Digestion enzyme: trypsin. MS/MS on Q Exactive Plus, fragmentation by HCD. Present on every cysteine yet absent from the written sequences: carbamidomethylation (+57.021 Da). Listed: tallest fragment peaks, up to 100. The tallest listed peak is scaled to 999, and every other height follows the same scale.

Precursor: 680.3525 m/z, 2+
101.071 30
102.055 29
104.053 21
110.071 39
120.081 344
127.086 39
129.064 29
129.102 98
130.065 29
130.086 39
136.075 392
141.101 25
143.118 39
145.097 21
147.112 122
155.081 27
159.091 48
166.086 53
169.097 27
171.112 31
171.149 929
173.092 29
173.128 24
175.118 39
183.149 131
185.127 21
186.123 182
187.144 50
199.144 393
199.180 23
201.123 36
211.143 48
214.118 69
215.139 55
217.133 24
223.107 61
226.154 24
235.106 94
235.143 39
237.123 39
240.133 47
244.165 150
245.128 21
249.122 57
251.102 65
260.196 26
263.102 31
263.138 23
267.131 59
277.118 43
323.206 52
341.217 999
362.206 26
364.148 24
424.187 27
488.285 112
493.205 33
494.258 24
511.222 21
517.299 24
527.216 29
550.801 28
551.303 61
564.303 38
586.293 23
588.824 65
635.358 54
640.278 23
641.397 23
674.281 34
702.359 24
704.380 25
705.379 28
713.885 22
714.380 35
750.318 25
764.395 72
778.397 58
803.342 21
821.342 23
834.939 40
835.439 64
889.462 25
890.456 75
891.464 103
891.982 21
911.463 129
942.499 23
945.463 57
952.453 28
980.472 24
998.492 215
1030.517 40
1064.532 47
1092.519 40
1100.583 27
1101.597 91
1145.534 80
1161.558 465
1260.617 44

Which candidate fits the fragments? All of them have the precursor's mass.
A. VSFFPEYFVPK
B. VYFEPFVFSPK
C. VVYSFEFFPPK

Option C, VVYSFEFFPPK. Matches (b and y ions) = 3 for A, 4 for B and 12 for C.

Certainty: secure
Explained peaks:
  147.11 y1
  244.17 y2
  341.22 y3
  488.29 y4
  635.36 y5
  764.40 y6
  911.46 y7
  998.49 y8
  1161.56 y9
  1260.62 y10
  199.14 b2
  362.21 b3
  129.10 y1-H2O
  130.09 y1-NH3
  226.15 y2-H2O
  323.21 y3-H2O
  171.15 a2
  217.13 int. FP-CO
  223.11 int. YS-CO
  235.11 int. SF
  235.14 int. VY-CO
  245.13 int. FP
  249.12 int. FE-CO
  251.10 int. YS
  263.14 int. VY
  277.12 int. FE
  364.15 int. SFE
  424.19 int. FEF
  527.22 int. YSFE
  102.06 imm(E)
  120.08 imm(F)
  136.08 imm(Y)